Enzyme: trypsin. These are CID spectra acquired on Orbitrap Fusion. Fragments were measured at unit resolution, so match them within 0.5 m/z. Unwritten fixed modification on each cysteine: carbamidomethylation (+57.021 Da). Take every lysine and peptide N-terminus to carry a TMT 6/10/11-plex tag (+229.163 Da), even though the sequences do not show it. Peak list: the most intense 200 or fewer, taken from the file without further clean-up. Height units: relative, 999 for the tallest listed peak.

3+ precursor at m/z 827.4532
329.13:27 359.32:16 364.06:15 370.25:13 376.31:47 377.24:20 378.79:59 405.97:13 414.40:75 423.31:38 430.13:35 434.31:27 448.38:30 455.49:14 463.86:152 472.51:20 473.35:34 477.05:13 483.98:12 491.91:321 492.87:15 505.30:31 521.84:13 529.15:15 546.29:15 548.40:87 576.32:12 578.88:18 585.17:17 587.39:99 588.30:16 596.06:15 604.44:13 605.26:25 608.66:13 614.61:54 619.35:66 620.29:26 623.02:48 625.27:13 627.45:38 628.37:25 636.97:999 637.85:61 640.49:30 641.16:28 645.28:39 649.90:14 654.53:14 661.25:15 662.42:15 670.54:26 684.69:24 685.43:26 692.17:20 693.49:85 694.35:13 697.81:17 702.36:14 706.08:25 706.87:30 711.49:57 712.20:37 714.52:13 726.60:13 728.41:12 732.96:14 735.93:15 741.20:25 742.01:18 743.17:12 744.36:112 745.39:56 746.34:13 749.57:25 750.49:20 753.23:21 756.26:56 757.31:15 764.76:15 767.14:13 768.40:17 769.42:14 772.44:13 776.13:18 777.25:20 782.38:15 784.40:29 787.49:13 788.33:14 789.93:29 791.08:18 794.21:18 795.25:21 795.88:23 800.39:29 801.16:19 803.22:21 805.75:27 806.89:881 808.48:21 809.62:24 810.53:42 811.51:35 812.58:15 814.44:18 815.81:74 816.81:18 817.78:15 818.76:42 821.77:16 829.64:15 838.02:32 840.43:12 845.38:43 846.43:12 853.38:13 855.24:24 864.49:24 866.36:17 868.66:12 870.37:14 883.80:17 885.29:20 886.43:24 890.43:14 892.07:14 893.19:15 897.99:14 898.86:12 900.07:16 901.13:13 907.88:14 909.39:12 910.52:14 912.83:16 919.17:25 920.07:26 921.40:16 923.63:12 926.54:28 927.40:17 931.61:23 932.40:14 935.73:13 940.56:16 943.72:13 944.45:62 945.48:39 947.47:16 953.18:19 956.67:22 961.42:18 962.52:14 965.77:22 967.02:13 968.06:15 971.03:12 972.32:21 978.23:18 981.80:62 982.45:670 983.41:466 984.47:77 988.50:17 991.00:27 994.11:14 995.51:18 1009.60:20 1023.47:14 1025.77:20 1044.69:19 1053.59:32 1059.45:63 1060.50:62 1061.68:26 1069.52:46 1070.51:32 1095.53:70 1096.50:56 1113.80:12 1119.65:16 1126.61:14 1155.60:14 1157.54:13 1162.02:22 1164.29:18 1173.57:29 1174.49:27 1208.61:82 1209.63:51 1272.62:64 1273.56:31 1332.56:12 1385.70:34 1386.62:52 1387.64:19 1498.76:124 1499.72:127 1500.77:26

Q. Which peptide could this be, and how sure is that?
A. ETANVTVDNVLIPEHNEK
Confidence: confident
Next best: none

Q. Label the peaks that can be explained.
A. [(376.31, "y1"), (463.86, "b7-H2O++"), (491.91, "y6++"), (505.30, "y2"), (548.40, "y7++"), (587.39, "b9++"), (619.35, "y3"), (620.29, "y3 isotope"), (636.97, "b10++"), (645.28, "b4"), (693.49, "b11++"), (744.36, "b5"), (745.39, "b5 isotope"), (845.38, "b6"), (846.43, "b6 isotope"), (944.45, "b7"), (945.48, "b7 isotope"), (982.45, "y6"), (983.41, "y6 isotope"), (1059.45, "b8"), (1095.53, "y7"), (1096.50, "y7 isotope"), (1173.57, "b9"), (1208.61, "y8"), (1209.63, "y8 isotope"), (1272.62, "b10"), (1273.56, "b10 isotope"), (1385.70, "b11"), (1498.76, "b12"), (1499.72, "b12 isotope")]

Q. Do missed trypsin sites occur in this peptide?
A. No missed sites.

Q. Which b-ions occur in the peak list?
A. b4, b5, b6, b7, b8, b9, b10, b11 and b12.

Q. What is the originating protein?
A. Interleukin-1 receptor-associated kinase 3 (IRAK3, Q9Y616), residues 128 to 145.